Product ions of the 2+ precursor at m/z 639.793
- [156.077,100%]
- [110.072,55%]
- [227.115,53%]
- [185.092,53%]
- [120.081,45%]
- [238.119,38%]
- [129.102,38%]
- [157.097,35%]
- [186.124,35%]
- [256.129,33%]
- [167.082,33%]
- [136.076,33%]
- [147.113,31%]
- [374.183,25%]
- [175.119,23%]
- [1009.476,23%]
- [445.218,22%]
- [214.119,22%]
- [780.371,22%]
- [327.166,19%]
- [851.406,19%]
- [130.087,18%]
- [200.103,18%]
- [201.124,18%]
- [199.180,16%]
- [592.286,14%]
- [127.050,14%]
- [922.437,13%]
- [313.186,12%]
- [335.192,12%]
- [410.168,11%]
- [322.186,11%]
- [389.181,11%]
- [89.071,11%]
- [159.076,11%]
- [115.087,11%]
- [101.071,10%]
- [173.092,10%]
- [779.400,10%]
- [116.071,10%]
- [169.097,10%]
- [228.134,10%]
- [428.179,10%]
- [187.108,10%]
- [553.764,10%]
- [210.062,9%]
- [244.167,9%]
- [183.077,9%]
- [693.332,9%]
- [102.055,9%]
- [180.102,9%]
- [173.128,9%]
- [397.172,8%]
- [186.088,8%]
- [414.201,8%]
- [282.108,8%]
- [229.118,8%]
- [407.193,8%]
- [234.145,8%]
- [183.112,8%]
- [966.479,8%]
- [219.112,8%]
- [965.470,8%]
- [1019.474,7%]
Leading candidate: GDPSAASTFAFAH - very strong, 99%
Monoisotopic mass: 1277.5677 Da | Matched intensity: 45% | Cleavages seen: 11 of 12 | Protein: FIS1-related protein fis-2 (fis-2, Q6AHP8) | Position in protein: 30-42 | Organism: Caenorhabditis elegans | Precursor neutral mass: 1277.571 Da
Ion assignments: 110.07: Imm-H, 120.08: Imm-F, 156.08: y1, 227.12: y2, 238.12: int. PSA-H2O, 256.13: int. PSA, 327.17: int. PSAA, 374.18: y3, 407.19: int. ASTF, 410.17: b5-H2O, 414.20: int. PSAAS, 428.18: b5, 445.22: y4, 553.76: y11 2+, 592.29: y5, 693.33: y6, 780.37: y7, 851.41: y8, 922.44: y9, 1009.48: y10

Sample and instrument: Species in the dataset: Caenorhabditis elegans and Homo sapiens. Proteolytic enzyme: trypsin. How were the spectra acquired? On Q Exactive HF, using HCD.